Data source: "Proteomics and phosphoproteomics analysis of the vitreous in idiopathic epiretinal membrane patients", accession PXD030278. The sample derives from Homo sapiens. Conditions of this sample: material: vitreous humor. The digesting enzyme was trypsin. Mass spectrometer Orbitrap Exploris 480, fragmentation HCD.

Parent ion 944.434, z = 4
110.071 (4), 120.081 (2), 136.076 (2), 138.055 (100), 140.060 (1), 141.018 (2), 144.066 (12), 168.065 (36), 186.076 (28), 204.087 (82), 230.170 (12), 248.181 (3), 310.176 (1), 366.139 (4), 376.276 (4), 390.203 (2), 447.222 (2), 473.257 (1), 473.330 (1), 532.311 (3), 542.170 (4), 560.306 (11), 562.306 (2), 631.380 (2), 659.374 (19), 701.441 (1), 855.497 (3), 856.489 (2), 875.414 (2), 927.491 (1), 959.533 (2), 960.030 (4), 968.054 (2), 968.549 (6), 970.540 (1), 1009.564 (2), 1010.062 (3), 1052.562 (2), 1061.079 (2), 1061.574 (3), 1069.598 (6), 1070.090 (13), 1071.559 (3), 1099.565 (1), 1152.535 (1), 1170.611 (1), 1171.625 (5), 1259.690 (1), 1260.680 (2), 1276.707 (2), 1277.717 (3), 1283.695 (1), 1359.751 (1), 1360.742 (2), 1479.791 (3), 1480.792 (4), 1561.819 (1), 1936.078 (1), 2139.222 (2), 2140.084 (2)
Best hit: no reliable match